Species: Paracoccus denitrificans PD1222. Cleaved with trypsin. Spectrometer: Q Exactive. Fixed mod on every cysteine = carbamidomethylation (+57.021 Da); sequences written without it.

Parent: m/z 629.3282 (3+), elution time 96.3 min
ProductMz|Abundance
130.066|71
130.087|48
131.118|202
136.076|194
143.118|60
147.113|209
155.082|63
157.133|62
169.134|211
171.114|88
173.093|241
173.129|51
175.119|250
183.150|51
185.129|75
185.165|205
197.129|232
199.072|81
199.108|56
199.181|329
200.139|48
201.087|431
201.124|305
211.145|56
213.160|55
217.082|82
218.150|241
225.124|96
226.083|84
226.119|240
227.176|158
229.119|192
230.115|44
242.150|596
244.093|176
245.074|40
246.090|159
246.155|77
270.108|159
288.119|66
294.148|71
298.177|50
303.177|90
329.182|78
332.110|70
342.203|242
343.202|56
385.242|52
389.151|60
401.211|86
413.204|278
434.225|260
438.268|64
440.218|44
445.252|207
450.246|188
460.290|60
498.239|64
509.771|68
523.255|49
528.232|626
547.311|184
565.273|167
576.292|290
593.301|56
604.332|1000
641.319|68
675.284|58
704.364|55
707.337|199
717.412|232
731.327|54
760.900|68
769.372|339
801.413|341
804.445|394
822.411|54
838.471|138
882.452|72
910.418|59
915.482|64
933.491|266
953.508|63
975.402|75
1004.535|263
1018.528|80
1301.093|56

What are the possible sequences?
- IQPVTDDIAESLGLSEAK, confident, 99%

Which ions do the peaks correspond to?
| m/z | ion |
|---|---|
| 130.087 | y(1)-NH3 |
| 147.113 | y(1) |
| 200.139 | y(2)-H2O |
| 201.124 | y(2)-NH3 |
| 218.150 | y(2) |
| 225.124 | b(2)-NH3 |
| 242.150 | b(2) |
| 270.108 | AES-H2O internal |
| 288.119 | AES internal |
| 298.177 | PVT internal |
| 329.182 | y(3)-H2O |
| 332.110 | TDD internal |
| 413.204 | PVTD internal |
| 434.225 | y(4) |
| 438.268 | b(4) |
| 528.232 | PVTDD internal |
| 547.311 | y(5) |
| 604.332 | y(6) |
| 641.319 | PVTDDI internal |
| 717.412 | y(7) |
| 769.372 | b(7) |
| 804.445 | y(8) |
| 882.452 | b(8) |
| 915.482 | y(9)-H2O |
| 933.491 | y(9) |
| 953.508 | b(9) |
| 1004.535 | y(10) |
Likely also present: HYPWFEDLPEDLATR (3+, m/z 630.30): y(1) 175.119, y(4) 460.290, y(6) 704.364, b(5) 731.327, y(7) 801.413, b(7) 975.402